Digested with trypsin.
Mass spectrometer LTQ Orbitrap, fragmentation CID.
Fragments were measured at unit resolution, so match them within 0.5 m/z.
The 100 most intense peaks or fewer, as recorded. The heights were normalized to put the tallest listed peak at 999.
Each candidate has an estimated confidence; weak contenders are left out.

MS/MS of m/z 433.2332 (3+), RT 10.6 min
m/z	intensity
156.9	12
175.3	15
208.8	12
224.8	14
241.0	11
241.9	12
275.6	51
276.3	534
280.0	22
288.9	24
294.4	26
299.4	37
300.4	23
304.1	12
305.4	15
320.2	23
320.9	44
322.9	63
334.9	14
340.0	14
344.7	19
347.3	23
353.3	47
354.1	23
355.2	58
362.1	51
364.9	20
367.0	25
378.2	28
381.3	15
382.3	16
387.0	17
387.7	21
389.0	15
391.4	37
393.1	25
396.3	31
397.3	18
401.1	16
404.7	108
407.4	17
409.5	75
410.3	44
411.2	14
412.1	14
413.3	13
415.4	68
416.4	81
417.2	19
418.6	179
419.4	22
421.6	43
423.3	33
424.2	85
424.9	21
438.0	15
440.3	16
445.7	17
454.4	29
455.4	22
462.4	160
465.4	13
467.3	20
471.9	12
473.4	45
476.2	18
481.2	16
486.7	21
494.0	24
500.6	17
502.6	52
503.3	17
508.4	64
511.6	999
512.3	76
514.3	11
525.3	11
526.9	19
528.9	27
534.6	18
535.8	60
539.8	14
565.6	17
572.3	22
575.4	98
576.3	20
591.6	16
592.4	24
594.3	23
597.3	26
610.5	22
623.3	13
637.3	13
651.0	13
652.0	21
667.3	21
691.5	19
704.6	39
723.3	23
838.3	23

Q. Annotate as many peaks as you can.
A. 511.6 (b9++); 276.3 (y2); 418.6 (b7++); 462.4 (y4); 575.4 (y5); 391.4 (y3); 594.3 (b5); 467.3 (y8++); 576.3 (y5 iso1)

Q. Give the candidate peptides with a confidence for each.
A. HKVTQEIADTR
Certainty: 99%

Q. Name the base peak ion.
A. m/z 511.6 is b9++: the first 9 residues (HKVTQEIAD), charge 2+.

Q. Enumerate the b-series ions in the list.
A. b5, b7 and b9.

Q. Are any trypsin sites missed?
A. No cut occurred after K2, so the count is 1.

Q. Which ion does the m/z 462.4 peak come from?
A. What appears at m/z 462.4 is y4, namely the last 4 residues (ADTR), charge 1+.